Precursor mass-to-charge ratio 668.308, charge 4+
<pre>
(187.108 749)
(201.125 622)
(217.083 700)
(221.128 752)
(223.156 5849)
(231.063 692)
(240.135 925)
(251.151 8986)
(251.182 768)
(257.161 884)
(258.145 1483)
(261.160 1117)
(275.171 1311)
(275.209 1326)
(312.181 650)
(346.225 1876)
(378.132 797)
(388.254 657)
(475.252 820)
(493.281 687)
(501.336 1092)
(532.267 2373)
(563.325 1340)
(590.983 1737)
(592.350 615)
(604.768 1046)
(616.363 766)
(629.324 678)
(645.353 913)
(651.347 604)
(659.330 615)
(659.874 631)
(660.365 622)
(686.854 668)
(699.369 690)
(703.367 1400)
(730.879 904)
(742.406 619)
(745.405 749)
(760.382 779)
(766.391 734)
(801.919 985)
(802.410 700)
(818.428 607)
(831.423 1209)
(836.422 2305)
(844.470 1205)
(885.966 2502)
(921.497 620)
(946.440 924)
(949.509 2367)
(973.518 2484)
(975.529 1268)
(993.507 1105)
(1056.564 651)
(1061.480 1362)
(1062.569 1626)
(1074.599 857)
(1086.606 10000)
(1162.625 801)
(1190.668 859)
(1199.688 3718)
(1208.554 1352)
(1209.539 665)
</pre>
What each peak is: y(2)+ (312.18), y(3)+ (475.25), y(4)+ (532.27), y(5)+ (645.35), y(6)+ (760.38), y(7)+ (831.42), y(8)+ (946.44), y(9)+ (1061.48), y(10)+ (1208.55), y(10)++ (604.77), b(2)+ (217.08), b(6)-H2O+ (651.35)
Leading candidate: ESNKPISETFDDVFDDADIGYHR, 90%
Monoisotopic mass: 2669.1882 Da; Share of listed intensity explained: 14%; Backbone bonds with an ion: 10 of 22
Likely interfering peptide: HLLEVEDLLQK (2+), giving b(2)+ (251.15), b(4)+ (493.28), b(5)+ (592.35), b(7)+ (836.42), b(8)+ (949.51)

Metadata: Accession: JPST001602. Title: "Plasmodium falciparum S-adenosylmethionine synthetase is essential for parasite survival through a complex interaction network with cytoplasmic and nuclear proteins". Sample details: organism: Plasmodium falciparum; strain: NF54; extract: streptavidin pull-down of biotinylated proteins; method: nanoLC-MS/MS Orbitrap Exploris 480 DDA positive mode. Protease: trypsin. Fragmentation by HCD.